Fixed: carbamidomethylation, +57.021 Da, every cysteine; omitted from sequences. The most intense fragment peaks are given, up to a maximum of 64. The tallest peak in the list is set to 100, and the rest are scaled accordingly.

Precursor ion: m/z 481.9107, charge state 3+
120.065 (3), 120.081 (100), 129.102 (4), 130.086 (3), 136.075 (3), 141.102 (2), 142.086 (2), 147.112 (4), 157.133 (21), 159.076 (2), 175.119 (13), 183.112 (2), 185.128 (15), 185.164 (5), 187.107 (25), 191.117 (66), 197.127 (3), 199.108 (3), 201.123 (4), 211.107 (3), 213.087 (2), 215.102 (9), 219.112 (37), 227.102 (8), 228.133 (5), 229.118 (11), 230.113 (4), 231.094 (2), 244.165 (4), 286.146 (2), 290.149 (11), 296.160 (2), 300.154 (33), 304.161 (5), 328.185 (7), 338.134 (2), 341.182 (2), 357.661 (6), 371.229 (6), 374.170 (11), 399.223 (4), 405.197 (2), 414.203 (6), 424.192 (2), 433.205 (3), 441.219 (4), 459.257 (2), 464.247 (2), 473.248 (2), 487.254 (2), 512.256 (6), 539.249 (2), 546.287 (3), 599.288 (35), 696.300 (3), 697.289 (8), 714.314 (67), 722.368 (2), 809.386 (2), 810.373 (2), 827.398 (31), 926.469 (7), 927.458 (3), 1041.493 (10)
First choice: AFALDVIN[Deamidated]SAHER
Estimated confidence: 99%
Not ruled out: -
PTMs: deamidation on N8
Elemental formula: C63H98N18O21
Monoisotopic mass: 1442.7154 Da
Share of listed intensity explained: 84%
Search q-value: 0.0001
From protein: Inorganic pyrophosphatase 2, mitochondrial (Ppa2, Q91VM9)
Protein positions: 257-269
Organism: Mus musculus
Measured neutral mass: 1442.710 Da
Fragment matches: y1 = 175.119; y2 = 304.161; y3 = 441.219; y4 = 512.256; y5 = 599.288; y6 = 714.314; y6++ = 357.661; y7 = 827.398; y7++ = 414.203; y8 = 926.469; y9 = 1041.493; b2 = 219.112; b3 = 290.149; y3-NH3 = 424.192; y6-H2O = 696.300; y6-NH3 = 697.289; y7-H2O = 809.386; y7-NH3 = 810.373; y7-H2O++ = 405.197; a2 = 191.117; int. AL-CO = 157.133; int. SA = 159.076; int. AL = 185.128; int. DV-CO = 187.107; int. LD-CO = 201.123; int. DV = 215.102; int. LD = 229.118; int. ALD = 300.154; int. LDV = 328.185; int. ALDV = 399.223; imm F = 120.081

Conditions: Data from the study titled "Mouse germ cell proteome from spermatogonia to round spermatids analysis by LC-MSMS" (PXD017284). Sample origin: Mus musculus. Proteolysis was carried out with trypsin. Recorded with HCD fragmentation (instrument: Q Exactive HF).